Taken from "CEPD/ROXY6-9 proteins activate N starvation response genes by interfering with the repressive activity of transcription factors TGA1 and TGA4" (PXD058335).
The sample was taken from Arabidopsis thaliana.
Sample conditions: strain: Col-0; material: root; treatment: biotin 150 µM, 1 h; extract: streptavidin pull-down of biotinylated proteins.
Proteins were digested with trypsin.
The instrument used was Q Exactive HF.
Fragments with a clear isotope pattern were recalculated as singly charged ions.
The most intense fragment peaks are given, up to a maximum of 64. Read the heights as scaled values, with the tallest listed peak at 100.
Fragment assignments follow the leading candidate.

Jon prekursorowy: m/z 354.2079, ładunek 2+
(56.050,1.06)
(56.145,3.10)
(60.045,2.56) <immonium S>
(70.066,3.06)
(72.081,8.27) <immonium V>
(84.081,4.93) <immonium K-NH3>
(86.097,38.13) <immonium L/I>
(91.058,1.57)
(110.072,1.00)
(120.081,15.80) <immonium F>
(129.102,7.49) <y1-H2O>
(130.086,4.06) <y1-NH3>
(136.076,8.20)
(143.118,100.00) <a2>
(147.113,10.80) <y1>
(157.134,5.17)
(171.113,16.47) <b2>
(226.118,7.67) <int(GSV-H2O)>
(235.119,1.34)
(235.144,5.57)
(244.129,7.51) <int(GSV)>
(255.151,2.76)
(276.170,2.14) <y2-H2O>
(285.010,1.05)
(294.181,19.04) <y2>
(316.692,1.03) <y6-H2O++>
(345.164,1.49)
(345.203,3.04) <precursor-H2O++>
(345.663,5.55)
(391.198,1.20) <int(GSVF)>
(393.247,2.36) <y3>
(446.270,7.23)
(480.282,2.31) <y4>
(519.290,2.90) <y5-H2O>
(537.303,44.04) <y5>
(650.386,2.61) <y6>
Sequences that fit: {"GLGSVFK": "99%"}
Theoretical neutral mass: 706.4014 Da; Precursor error: -0.2 ppm; Cleavages seen: 6 of 6; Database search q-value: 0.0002; Stretches of unproven order: none